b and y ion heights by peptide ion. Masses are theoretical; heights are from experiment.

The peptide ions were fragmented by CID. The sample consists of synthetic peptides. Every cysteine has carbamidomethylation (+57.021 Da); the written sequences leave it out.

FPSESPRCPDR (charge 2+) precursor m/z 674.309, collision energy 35
productMz:245.1284; h:3; ion:b2+
productMz:290.1459; h:1; ion:y2+
productMz:332.1605; h:2; ion:b3+
productMz:352.1689; h:1; ion:y5++
productMz:387.1987; h:10; ion:y3+
productMz:401.1981; h:6; ion:b7++
productMz:444.2112; h:51; ion:y7++
productMz:461.2031; h:6; ion:b4+
productMz:508.7325; h:7; ion:y8++
productMz:529.7398; h:7; ion:b9++
productMz:547.2293; h:14; ion:y4+
productMz:548.2351; h:7; ion:b5+
productMz:552.2485; h:29; ion:y9++
productMz:587.2533; h:11; ion:b10++
productMz:600.7750; h:22; ion:y10++
productMz:645.2878; h:6; ion:b6+
productMz:800.3832; h:3; ion:y6+
productMz:801.3890; h:10; ion:b7+
productMz:887.4152; h:5; ion:y7+
productMz:961.4196; h:5; ion:b8+
productMz:1016.4578; h:3; ion:y8+
productMz:1058.4724; h:1; ion:b9+
productMz:1103.4899; h:2; ion:y9+
productMz:1173.4994; h:100; ion:b10+
productMz:1200.5426; h:3; ion:y10+

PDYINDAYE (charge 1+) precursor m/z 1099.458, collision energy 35
productMz:376.1503; h:11; ion:b3+
productMz:382.1609; h:5; ion:y3+
productMz:489.2344; h:10; ion:b4+
productMz:603.2773; h:31; ion:b5+
productMz:611.2308; h:9; ion:y5+
productMz:718.3043; h:77; ion:b6+
productMz:724.3148; h:3; ion:y6+
productMz:789.3414; h:53; ion:b7+
productMz:887.3781; h:20; ion:y7+
productMz:952.4047; h:100; ion:b8+
productMz:1002.4051; h:5; ion:y8+

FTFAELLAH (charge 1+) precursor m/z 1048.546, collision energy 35
productMz:340.1979; h:8; ion:y3+
productMz:453.2820; h:15; ion:y4+
productMz:467.2289; h:5; ion:b4+
productMz:582.3246; h:10; ion:y5+
productMz:596.2715; h:15; ion:b5+
productMz:653.3617; h:13; ion:y6+
productMz:709.3555; h:59; ion:b6+
productMz:800.4301; h:16; ion:y7+
productMz:822.4396; h:66; ion:b7+
productMz:893.4767; h:100; ion:b8+

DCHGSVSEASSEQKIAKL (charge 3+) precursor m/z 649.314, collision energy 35
productMz:260.1969; h:10; ion:y2+
productMz:276.0649; h:5; ion:b2+
productMz:331.2340; h:12; ion:y3+
productMz:350.7394; h:5; ion:y6++
productMz:372.1425; h:2; ion:b7++
productMz:413.1238; h:8; ion:b3+
productMz:415.2607; h:2; ion:y7++
productMz:436.6638; h:5; ion:b8++
productMz:444.3181; h:8; ion:y4+
productMz:458.7767; h:8; ion:y8++
productMz:470.1452; h:5; ion:b4+
productMz:472.1823; h:5; ion:b9++
productMz:502.2928; h:12; ion:y9++
productMz:515.6984; h:7; ion:b10++
productMz:537.8113; h:17; ion:y10++
productMz:559.2144; h:3; ion:b11++
productMz:572.4130; h:12; ion:y5+
productMz:602.3326; h:5; ion:y11++
productMz:623.7357; h:8; ion:b12++
productMz:656.2457; h:8; ion:b6+
productMz:687.7650; h:3; ion:b13++
productMz:695.3828; h:5; ion:y13++
productMz:700.4716; h:8; ion:y6+
productMz:738.8989; h:12; ion:y14++
productMz:743.2777; h:7; ion:b7+
productMz:751.8124; h:12; ion:b14++
productMz:767.4096; h:75; ion:y15++
productMz:808.3545; h:35; ion:b15++
productMz:829.5142; h:12; ion:y7+
productMz:835.9390; h:88; ion:y16++
productMz:843.8730; h:100; ion:b16++
productMz:872.3203; h:22; ion:b8+
productMz:907.9205; h:28; ion:b17++
productMz:916.5462; h:15; ion:y8+
productMz:943.3574; h:18; ion:b9+
productMz:1003.5782; h:10; ion:y9+
productMz:1030.3894; h:7; ion:b10+
productMz:1074.6154; h:3; ion:y10+
productMz:1117.4215; h:2; ion:b11+
productMz:1203.6580; h:2; ion:y11+
productMz:1246.4641; h:5; ion:b12+
productMz:1374.5227; h:5; ion:b13+

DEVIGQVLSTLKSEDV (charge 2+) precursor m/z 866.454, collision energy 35
productMz:245.0768; h:3; ion:b2+
productMz:344.1452; h:24; ion:b3+
productMz:362.1558; h:3; ion:y3+
productMz:449.1878; h:16; ion:y4+
productMz:457.2293; h:10; ion:b4+
productMz:514.2507; h:3; ion:b5+
productMz:545.8032; h:1; ion:y10++
productMz:577.2828; h:42; ion:y5+
productMz:609.8325; h:5; ion:y11++
productMz:638.3432; h:3; ion:y12++
productMz:642.3093; h:14; ion:b6+
productMz:685.8799; h:22; ion:b13++
productMz:690.3668; h:21; ion:y6+
productMz:694.8852; h:12; ion:y13++
productMz:741.3777; h:58; ion:b7+
productMz:744.4194; h:17; ion:y14++
productMz:750.4012; h:44; ion:b14++
productMz:791.4146; h:44; ion:y7+
productMz:807.9147; h:100; ion:b15++
productMz:808.9407; h:68; ion:y15++
productMz:854.4618; h:58; ion:b8+
productMz:878.4465; h:50; ion:y8+
productMz:941.4938; h:18; ion:b9+
productMz:991.5306; h:49; ion:y9+
productMz:1042.5415; h:12; ion:b10+
productMz:1090.5990; h:17; ion:y10+
productMz:1155.6256; h:32; ion:b11+
productMz:1218.6576; h:6; ion:y11+
productMz:1275.6791; h:40; ion:y12+
productMz:1283.7206; h:16; ion:b12+
productMz:1370.7526; h:11; ion:b13+
productMz:1388.7632; h:11; ion:y13+
productMz:1487.8315; h:2; ion:y14+
productMz:1499.7952; h:14; ion:b14+